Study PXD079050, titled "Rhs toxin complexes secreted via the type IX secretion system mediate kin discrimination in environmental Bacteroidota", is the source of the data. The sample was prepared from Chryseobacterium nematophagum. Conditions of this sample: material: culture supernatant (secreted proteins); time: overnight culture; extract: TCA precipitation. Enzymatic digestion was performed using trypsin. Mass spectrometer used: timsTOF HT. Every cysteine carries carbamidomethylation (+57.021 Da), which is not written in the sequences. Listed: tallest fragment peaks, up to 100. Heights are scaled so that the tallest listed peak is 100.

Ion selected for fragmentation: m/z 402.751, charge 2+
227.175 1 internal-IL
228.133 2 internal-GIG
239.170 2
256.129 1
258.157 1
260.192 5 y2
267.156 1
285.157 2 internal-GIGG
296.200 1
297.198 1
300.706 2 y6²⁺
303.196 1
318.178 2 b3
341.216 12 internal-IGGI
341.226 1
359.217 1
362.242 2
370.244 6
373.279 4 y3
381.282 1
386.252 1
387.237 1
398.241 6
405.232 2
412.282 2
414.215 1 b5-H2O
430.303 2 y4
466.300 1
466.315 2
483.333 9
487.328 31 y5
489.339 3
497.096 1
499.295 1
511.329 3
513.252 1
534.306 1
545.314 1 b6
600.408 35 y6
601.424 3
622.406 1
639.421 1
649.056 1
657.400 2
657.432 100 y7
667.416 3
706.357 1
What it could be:
* FGIGGILK (confidence 0.99)
PTMs: none
Formula: C39H65N9O9
Share of listed intensity explained: 75%
Backbone bonds with an ion: 6 of 7
Source protein: Outer membrane protein assembly factor BamA (bamA, A0A3M7TE86)